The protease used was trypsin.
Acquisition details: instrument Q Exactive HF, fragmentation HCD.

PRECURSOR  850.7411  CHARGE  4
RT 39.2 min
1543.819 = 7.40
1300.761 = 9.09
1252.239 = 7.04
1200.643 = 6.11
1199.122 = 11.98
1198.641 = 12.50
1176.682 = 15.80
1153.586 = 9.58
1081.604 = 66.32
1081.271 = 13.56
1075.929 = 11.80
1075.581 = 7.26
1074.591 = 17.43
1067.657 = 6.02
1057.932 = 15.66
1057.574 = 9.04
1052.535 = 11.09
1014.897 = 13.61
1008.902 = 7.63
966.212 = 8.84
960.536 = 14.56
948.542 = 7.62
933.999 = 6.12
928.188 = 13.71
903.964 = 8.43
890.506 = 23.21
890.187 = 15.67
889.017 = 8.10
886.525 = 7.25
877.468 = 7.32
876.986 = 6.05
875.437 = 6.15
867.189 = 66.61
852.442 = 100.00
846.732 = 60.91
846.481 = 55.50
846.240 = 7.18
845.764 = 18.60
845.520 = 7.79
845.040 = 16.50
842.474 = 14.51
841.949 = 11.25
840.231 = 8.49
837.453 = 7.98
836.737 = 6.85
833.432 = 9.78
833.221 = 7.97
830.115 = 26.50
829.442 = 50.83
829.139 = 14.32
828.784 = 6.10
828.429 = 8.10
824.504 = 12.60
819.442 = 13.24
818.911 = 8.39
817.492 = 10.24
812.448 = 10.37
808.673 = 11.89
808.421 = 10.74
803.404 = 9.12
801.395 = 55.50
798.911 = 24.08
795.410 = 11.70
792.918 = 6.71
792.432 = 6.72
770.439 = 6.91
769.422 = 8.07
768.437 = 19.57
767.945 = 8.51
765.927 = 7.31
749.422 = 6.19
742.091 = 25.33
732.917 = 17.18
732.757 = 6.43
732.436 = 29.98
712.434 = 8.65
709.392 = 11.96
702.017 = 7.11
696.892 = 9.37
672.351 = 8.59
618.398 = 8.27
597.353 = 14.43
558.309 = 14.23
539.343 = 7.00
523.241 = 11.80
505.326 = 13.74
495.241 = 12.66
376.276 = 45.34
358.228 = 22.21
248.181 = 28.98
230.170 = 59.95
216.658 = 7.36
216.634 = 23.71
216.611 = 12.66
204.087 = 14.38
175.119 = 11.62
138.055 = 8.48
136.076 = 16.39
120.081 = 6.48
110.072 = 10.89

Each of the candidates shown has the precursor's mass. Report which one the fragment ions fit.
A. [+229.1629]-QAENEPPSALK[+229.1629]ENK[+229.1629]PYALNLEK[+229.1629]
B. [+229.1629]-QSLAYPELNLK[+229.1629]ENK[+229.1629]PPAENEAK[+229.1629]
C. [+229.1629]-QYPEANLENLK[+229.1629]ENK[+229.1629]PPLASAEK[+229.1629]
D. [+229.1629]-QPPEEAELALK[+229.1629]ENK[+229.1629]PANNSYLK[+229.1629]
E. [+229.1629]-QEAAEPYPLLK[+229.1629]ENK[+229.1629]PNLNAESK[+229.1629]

Answer: A

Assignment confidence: confident
Annotated peaks: 136.076: imm Y, 230.170: tag ion, 358.228: b1, 376.276: y1, 505.326: y2, 558.309: b3, 618.398: y3, 672.351: b4, 732.436: y4, 742.091: b14³⁺, 801.395: b5, 812.448: b11²⁺, 824.504: y10²⁺, 828.784: b16³⁺, 845.520: y5, 846.240: prec-H2O⁴⁺, 846.481: prec-NH3⁴⁺, 846.732: prec-NH3⁴⁺ isotope, 867.189: y17³⁺, 876.986: b12²⁺, 889.017: y11²⁺, 928.188: b19³⁺, 933.999: b13²⁺, 1008.902: b21³⁺, 1014.897: y21³⁺, 1067.657: y12²⁺, 1153.586: b9, 1176.682: y8